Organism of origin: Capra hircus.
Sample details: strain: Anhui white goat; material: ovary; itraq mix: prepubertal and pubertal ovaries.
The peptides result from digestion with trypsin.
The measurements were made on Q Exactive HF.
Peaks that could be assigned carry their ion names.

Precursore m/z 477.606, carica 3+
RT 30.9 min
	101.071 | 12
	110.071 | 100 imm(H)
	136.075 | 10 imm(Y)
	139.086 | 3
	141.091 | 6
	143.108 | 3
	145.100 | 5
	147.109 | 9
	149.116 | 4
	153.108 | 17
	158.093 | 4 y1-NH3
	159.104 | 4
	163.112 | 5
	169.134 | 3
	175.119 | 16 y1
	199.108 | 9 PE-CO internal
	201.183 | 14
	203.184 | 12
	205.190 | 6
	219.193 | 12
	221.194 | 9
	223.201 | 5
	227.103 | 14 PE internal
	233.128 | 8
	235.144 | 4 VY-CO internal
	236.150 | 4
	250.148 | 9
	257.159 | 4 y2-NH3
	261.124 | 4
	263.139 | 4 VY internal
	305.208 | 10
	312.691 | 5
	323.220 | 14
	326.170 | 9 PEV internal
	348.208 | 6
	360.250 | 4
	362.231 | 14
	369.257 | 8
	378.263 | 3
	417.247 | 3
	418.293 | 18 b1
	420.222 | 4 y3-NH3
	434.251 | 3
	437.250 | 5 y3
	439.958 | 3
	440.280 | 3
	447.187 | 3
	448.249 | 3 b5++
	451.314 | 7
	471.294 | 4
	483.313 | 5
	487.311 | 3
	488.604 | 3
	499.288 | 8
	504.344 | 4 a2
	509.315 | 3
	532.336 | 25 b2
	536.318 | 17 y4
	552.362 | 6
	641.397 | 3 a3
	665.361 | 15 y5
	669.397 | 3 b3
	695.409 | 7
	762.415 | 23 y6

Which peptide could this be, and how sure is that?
{"(+304.21)-LNHPEVYVR": 0.99}

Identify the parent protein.
Serine/threonine-protein kinase SMG1 (SMG1, A0A452EH72), residues 1827 to 1835.